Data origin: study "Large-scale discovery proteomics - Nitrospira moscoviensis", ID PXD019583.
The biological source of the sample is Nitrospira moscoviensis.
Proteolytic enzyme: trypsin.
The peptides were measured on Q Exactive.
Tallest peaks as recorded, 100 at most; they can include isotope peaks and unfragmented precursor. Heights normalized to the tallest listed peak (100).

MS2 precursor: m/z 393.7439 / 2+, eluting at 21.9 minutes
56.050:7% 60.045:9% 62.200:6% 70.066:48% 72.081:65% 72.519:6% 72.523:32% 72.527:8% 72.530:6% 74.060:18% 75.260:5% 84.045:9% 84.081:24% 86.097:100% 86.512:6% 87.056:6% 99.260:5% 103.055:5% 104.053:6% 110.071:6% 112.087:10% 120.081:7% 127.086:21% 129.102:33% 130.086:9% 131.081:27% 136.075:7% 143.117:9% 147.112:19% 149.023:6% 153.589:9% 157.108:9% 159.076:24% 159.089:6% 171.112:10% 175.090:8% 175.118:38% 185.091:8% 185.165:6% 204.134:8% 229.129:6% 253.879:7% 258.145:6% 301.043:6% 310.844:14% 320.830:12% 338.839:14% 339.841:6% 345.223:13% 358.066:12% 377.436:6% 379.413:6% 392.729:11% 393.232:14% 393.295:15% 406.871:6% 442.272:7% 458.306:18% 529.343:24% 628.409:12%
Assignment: SAVALVAR
P(correct): 98%
Competing matches: n/a
Mods: none
Elemental formula: C34H63N11O10
Calculated monoisotopic mass: 785.4759 Da
Precursor error: -3.4 ppm
Bonds covered: 5 of 7
Measured neutral mass: 785.473 Da
Fragment ions:
a1: 60.045
immonium V: 72.081
immonium L/I: 86.097
immonium R-NH3: 112.087
a2: 131.081
internal AV-CO: 143.117
y1-H2O: 157.108
b2: 159.076
internal AV: 171.112
y1: 175.118
y2-NH3: 229.129
b3: 258.145
y3: 345.223
y4: 458.306
y5: 529.343
y6: 628.409